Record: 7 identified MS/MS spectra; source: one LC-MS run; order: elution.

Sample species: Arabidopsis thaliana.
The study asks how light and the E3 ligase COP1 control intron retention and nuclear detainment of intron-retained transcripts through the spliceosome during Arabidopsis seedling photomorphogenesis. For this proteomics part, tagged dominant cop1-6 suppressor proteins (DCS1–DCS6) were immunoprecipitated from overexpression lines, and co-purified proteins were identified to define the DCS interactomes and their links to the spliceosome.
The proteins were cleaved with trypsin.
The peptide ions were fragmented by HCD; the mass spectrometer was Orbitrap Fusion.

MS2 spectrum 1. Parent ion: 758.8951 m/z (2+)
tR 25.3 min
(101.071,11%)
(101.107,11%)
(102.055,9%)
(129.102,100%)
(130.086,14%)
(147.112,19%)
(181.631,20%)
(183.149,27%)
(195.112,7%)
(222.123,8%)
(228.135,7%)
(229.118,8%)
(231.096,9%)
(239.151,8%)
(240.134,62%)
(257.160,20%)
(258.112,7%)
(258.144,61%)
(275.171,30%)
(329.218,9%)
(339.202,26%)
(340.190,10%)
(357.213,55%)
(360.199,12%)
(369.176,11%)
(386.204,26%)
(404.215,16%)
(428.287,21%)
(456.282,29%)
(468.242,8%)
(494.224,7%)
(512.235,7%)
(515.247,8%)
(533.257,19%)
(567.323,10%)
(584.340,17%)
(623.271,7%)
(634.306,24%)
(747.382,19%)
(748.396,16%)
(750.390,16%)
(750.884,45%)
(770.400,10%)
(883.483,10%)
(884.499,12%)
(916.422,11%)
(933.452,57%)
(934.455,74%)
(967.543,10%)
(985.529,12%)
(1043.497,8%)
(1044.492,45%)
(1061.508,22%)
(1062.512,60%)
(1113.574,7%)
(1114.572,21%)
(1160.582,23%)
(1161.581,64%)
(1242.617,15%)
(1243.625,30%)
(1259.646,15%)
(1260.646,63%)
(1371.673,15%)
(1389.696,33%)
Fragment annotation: 147.112 y1, 275.171 y2, 404.215 y3, 533.257 y4, 634.306 y5, 747.382 y6, 933.452 y8, 1061.508 y9, 1160.582 y10, 1259.646 y11, 258.144 b2, 357.213 b3, 456.282 b4, 584.340 b5, 770.400 b7, 883.483 b8, 1113.574 b10, 1242.617 b11, 129.102 y1-H2O, 130.086 y1-NH3, 257.160 y2-H2O, 386.204 y3-H2O, 515.247 y4-H2O, 916.422 y8-NH3, 1043.497 y9-H2O, 1044.492 y9-NH3, 1371.673 y12-NH3, 240.134 b2-H2O, 339.202 b3-H2O, 340.190 b3-NH3, 101.107 a1, 329.218 a3, 428.287 a4, 750.390 p-NH3 2+, 228.135 internal-VQ, 229.118 internal-EV, 231.096 internal-TE, 101.071 imm Q, 102.055 imm E
Putative peptide: KEVVQGELTEEQK (prob. 0.99)

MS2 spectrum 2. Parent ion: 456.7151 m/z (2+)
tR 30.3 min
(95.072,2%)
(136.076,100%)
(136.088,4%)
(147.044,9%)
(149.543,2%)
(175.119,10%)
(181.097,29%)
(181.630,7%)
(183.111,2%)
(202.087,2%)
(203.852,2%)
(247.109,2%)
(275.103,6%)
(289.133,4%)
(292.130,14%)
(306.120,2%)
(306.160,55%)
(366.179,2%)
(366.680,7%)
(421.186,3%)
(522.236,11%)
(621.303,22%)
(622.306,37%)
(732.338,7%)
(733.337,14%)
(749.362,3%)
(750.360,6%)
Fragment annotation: 175.119 y1, 306.160 y2, 421.186 y3, 522.236 y4, 621.303 y5, 749.362 y6, 292.130 b2, 289.133 y2-NH3, 732.338 y6-NH3, 366.179 y6-H2O 2+, 275.103 b2-NH3, 136.076 imm Y
Putative peptide: YQVTDMR (prob. 0.99)

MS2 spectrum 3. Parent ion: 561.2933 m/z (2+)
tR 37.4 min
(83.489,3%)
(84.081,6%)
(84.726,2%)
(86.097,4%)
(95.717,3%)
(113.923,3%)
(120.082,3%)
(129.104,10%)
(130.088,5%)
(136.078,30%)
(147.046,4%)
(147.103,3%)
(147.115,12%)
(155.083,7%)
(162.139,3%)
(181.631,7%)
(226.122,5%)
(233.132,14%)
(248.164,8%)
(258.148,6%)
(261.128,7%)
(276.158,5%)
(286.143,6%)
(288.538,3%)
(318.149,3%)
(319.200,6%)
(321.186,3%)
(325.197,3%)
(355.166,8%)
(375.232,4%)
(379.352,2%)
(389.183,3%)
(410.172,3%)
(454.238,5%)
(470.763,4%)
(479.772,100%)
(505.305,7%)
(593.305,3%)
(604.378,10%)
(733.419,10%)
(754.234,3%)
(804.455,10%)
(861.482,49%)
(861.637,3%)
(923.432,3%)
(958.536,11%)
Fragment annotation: 147.115 y1, 248.164 y2, 319.200 y3, 505.305 y5, 604.378 y6, 733.419 y7, 804.455 y8, 861.482 y9, 958.536 y10, 479.772 y10 2+, 261.128 b2, 318.149 b3, 389.183 b4, 129.104 y1-H2O, 130.088 y1-NH3, 470.763 y10-H2O 2+, 233.132 a2, 155.083 internal-PG, 226.122 internal-PGA, 258.148 internal-SVA, 355.166 internal-PGAE, 454.238 internal-PGAEV, 84.081 imm K-NH3, 136.078 imm Y
Putative peptide: YPGAEVSVATK (prob. 0.99)

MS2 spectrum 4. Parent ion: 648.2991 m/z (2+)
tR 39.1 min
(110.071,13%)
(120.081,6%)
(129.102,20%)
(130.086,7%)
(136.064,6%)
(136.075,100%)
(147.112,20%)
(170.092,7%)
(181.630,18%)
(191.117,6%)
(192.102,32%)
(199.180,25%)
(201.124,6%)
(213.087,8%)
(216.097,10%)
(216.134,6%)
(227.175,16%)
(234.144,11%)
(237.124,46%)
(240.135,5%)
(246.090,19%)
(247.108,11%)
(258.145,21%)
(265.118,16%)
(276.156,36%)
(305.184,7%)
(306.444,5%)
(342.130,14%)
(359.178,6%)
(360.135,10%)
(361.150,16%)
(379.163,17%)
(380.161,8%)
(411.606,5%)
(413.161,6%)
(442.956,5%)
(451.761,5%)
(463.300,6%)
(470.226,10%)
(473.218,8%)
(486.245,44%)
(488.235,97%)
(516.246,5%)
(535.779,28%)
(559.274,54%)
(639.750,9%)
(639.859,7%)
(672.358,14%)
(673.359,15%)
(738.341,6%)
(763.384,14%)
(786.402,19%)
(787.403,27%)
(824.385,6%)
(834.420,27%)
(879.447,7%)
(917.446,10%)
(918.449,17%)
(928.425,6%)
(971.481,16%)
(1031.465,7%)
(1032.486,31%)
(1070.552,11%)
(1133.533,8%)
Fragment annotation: 147.112 y1, 276.156 y2, 488.235 y4, 559.274 y5, 672.358 y6, 786.402 y7, 917.446 y8, 516.246 y9 2+, 265.118 b2, 379.163 b3, 129.102 y1-H2O, 130.086 y1-NH3, 258.145 y2-H2O, 470.226 y4-H2O, 247.108 b2-H2O, 361.150 b3-H2O, 237.124 a2, 213.087 internal-PD, 216.097 internal-TN, 246.090 internal-NM, 342.130 internal-PDE, 359.178 internal-MNI, 360.135 internal-NMN, 473.218 internal-NMNI, 136.075 imm Y
Putative peptide: YTNMNIAPDEK (prob. 0.99)

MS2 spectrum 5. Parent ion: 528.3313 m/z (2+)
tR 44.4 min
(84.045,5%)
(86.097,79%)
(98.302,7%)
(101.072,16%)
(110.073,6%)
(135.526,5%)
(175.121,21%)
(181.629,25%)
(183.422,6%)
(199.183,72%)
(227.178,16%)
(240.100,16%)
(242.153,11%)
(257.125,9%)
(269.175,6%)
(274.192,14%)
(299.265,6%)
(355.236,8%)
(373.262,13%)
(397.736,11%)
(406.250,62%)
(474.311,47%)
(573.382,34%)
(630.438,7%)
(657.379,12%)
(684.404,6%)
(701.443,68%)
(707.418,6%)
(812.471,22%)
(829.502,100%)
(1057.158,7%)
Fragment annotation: 175.121 y1, 274.192 y2, 373.262 y3, 474.311 y4, 573.382 y5, 701.443 y6, 829.502 y7, 227.178 b2, 355.236 b3, 812.471 y7-NH3, 406.250 y7-H2O 2+, 199.183 a2, 242.153 internal-IQ, 84.045 imm Q-NH3, 86.097 imm L/I, 101.072 imm Q
Putative peptide: IIQQVTVVR (prob. 0.99)

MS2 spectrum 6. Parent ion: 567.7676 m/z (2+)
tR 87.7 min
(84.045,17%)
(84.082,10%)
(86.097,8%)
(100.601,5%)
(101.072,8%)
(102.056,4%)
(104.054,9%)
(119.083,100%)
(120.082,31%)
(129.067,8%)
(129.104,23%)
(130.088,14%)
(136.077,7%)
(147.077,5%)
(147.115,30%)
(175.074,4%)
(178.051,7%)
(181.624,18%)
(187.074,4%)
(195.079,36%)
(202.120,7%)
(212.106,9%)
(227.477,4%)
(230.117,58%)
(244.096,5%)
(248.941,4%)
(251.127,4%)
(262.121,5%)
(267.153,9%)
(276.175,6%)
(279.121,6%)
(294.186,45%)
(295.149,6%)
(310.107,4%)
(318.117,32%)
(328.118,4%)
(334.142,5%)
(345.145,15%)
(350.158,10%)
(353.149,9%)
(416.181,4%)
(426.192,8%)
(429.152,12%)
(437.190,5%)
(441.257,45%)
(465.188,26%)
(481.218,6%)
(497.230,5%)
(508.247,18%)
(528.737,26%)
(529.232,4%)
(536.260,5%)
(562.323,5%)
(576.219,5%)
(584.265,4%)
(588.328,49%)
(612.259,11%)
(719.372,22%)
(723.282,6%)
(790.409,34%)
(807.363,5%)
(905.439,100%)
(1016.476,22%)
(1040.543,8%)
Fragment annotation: 147.115 y1, 294.186 y2, 441.257 y3, 588.328 y4, 719.372 y5, 790.409 y6, 905.439 y7, 230.117 b2, 345.145 b3, 416.181 b4, 129.104 y1-H2O, 130.088 y1-NH3, 276.175 y2-H2O, 1016.476 y8-NH3, 508.247 y8-H2O 2+, 212.106 b2-H2O, 328.118 b3-NH3, 202.120 a2, 187.074 internal-DA, 244.096 internal-QD, 251.127 internal-MF-CO, 267.153 internal-FF-CO, 279.121 internal-MF, 295.149 internal-FF, 318.117 internal-DAM, 350.158 internal-AMF, 426.192 internal-MFF, 465.188 internal-DAMF, 497.230 internal-AMFF, 84.045 imm Q-NH3, 84.082 imm K-NH3, 101.072 imm Q, 104.054 imm M, 120.082 imm F
Putative peptide: TQDAMFFFK (prob. 0.99)

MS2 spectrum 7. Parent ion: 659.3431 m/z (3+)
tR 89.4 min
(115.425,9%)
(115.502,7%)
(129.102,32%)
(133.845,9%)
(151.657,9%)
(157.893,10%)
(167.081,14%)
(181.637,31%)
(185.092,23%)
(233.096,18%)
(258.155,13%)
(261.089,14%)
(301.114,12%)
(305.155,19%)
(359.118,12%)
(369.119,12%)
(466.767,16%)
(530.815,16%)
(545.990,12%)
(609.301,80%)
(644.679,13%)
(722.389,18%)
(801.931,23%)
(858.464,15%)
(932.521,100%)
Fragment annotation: 609.301 y5, 305.155 y5 2+, 722.389 y6, 932.521 y8, 466.767 y8 2+, 530.815 y9 2+, 801.931 y14 2+, 858.464 y15 2+, 261.089 b2, 233.096 a2, 301.114 internal-AND, 359.118 internal-NDE
Putative peptide: EMLANDELKPLLPYSSR (prob. 0.90)